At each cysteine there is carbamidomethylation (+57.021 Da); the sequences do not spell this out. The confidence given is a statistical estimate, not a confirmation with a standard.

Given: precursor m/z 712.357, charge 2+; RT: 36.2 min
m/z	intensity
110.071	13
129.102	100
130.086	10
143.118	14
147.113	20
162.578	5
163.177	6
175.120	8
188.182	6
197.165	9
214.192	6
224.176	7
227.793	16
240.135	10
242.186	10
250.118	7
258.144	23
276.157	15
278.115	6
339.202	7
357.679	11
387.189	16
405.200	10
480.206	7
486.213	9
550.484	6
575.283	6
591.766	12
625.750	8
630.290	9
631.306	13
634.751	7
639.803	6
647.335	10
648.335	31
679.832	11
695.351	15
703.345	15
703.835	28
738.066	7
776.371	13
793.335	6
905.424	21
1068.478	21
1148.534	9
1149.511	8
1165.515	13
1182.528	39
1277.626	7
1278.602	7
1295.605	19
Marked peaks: [(147.113, "y1 +K"), (276.157, "y2 +E"), (405.200, "y3 +E"), (647.335, "y5 +NK"), (776.371, "y6 +E"), (905.424, "y7 +E"), (1068.478, "y8 +Y"), (1182.528, "y9 +N"), (591.766, "y9^2"), (1295.605, "y10 +L"), (242.186, "b2 +KL"), (648.335, "b5 +NYE"), (129.102, "y1-18"), (130.086, "y1-17"), (258.144, "y2-18"), (387.189, "y3-18"), (1165.515, "y9-17"), (1278.602, "y10-17"), (639.803, "y10-17^2"), (224.176, "b2-18"), (339.202, "b3-17"), (631.306, "b5-17"), (630.290, "b10-18^2"), (214.192, "a2"), (703.345, "parent-18^2"), (703.835, "parent-17^2"), (250.118, "internal NY-28"), (278.115, "internal NY")]
Peptide call: KLNYEENKEEK, probability 0.99
Modified residues: none | Intensity explained: 71% | Protein match: Structural maintenance of chromosomes protein 2 (Smc2, Q8CG48) | Organism: Mus musculus

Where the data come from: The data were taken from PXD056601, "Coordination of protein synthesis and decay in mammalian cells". Derived from Mus musculus. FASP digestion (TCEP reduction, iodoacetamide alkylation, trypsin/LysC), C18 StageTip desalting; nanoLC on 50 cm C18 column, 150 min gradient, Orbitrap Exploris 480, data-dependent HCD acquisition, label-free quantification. Proteins were digested with trypsin. Instrument: Orbitrap Exploris 480; fragmentation: HCD.